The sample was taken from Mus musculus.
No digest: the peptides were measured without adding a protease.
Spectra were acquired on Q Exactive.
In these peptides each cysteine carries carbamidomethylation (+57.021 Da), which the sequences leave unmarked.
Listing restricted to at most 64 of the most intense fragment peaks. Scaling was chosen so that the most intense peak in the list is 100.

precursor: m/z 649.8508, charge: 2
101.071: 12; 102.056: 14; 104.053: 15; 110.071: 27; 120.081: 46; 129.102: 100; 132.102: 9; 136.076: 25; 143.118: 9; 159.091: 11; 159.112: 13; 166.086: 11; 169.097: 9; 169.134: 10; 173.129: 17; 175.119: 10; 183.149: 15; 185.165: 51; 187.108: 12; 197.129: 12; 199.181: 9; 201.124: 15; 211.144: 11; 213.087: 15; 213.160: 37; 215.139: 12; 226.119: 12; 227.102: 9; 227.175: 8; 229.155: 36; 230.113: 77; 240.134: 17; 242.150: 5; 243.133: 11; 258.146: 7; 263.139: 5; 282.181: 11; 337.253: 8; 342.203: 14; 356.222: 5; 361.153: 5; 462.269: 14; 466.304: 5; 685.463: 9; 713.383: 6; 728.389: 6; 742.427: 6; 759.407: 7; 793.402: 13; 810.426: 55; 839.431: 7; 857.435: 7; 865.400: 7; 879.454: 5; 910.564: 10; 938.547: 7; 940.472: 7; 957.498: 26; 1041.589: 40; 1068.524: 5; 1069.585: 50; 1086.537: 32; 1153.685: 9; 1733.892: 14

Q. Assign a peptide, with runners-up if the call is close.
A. VLEFPRPVMPN (high)

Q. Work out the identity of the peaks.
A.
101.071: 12 [?]; 102.056: 14 [immonium E]; 104.053: 15 [immonium M]; 110.071: 27 [?]; 120.081: 46 [immonium F]; 129.102: 100 [?]; 132.102: 9 [?]; 136.076: 25 [?]; 143.118: 9 [?]; 159.091: 11 [?]; 159.112: 13 [?]; 166.086: 11 [?]; 169.097: 9 [?]; 169.134: 10 [int PV-CO]; 173.129: 17 [?]; 175.119: 10 [?]; 183.149: 15 [?]; 185.165: 51 [a2]; 187.108: 12 [?]; 197.129: 12 [int PV]; 199.181: 9 [?]; 201.124: 15 [?]; 211.144: 11 [?]; 213.087: 15 [y2-NH3]; 213.160: 37 [b2]; 215.139: 12 [int LE-CO]; 226.119: 12 [?]; 227.102: 9 [?]; 227.175: 8 [?]; 229.155: 36 [?]; 230.113: 77 [y2]; 240.134: 17 [?]; 242.150: 5 [?]; 243.133: 11 [int LE]; 258.146: 7 [?]; 263.139: 5 [?]; 282.181: 11 [?]; 337.253: 8 [?]; 342.203: 14 [b3]; 356.222: 5 [?]; 361.153: 5 [y3]; 462.269: 14 [?]; 466.304: 5 [?]; 685.463: 9 [?]; 713.383: 6 [y6]; 728.389: 6 [?]; 742.427: 6 [b6]; 759.407: 7 [?]; 793.402: 13 [y7-NH3]; 810.426: 55 [y7]; 839.431: 7 [?]; 857.435: 7 [?]; 865.400: 7 [?]; 879.454: 5 [?]; 910.564: 10 [?]; 938.547: 7 [b8]; 940.472: 7 [y8-NH3]; 957.498: 26 [y8]; 1041.589: 40 [a9]; 1068.524: 5 [y9-H2O]; 1069.585: 50 [b9]; 1086.537: 32 [y9]; 1153.685: 9 [?]; 1733.892: 14 [?]

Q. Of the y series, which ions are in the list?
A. y2, y3, y6, y7, y8 and y9.

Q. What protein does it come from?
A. UDP-glucuronosyltransferase 1A7 (Ugt1a7, Q6ZQM8), residues 259 to 269 (other genes whose proteins hold it: 3).

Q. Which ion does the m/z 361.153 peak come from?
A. At m/z 361.153 the ion is y3, which denotes the last 3 residues (MPN), charge 1+.